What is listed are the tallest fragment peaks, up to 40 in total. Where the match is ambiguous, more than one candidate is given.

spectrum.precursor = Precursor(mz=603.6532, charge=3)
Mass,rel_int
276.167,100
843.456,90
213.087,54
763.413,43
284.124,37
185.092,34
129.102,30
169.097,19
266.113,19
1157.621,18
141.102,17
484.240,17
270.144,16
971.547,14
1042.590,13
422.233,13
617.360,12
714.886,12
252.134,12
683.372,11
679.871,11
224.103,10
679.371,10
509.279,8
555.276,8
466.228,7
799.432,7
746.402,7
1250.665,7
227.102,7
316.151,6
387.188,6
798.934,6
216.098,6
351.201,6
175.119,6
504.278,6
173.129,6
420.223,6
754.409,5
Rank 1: DPAPATVDAKPELLDTR [99%]
Formula: C78H129N21O28
Theoretical neutral mass: 1807.9316 Da
Precursor error: +3.4 ppm
Intensity explained: 88%
Backbone bonds with an ion: 13 of 16
From protein: THAP domain-containing protein 8 (THAP8, Q8NA92)
Taxon: Homo sapiens
Observed mass: 1807.938 Da
Order taken from the database: D1-P2, T6-V7, L14-D15
Annotation: internal PA-28 141.102, internal PA 169.097, y1 175.119, a2 185.092, b2 213.087, internal PE 227.102, internal PAT-18 252.134, b3-18 266.113, internal PAT 270.144, y2 276.167, b3 284.124, internal TVD 316.151, internal ATVD 387.188, y7^2 422.233, internal PATVD 484.240, y4 504.278, y14^3 509.279, internal PATVDA 555.276, y5 617.360, y12^2 679.371, y12^2+i 679.871, y13^2 714.886, y6 746.402, y14-18^2 754.409, y14^2 763.413, y15^2 798.934, y15^2+i 799.432, y7 843.456, y8 971.547, y9 1042.590, y10 1157.621

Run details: The sample was sourced from Homo sapiens. Precursor fragmentation: HCD.